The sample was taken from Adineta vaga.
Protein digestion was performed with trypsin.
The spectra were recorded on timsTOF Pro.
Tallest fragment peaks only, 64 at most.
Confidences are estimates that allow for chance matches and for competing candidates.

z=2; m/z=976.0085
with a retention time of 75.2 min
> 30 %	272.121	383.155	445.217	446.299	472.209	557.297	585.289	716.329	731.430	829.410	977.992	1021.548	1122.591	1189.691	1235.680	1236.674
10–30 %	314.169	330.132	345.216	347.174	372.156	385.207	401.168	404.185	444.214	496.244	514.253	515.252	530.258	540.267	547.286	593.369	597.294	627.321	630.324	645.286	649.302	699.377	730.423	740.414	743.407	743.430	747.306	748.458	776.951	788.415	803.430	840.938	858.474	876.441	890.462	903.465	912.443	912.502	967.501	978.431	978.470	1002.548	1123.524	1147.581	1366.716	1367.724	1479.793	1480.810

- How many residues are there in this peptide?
  Residues: 17.

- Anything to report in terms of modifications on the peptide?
  No reportable modification.

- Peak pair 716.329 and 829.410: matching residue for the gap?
  A gap of 113.081 fits leucine or isoleucine (L/I), residue mass 113.084.

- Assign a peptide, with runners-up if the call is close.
  AEAAELMITYQHFLVSK, almost certain, 98%

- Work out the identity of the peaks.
  272.121 → b3
314.169 → internal AEL
385.207 → internal AAEL
401.168 → internal EAAE
446.299 → y4
472.209 → b5
557.297 → a6
585.289 → b6
593.369 → y5
716.329 → b7
730.423 → y6
740.414 → y12²⁺
829.410 → b8
858.474 → y7
912.443 → b9-H2O
967.501 → parent-NH3²⁺
1021.548 → y8
1122.591 → y9
1235.680 → y10
1236.674 → y10+i
1366.716 → y11
1479.793 → y12

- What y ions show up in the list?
  y4, y5, y6, y7, y8, y9, y10, y11 and y12.

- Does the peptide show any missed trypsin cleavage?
  No, none.

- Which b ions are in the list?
  b3, b5, b6, b7 and b8.

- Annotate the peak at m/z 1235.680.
  mz=1235.680; ion=y10; description=the last 10 residues (ITYQHFLVSK), charge 1+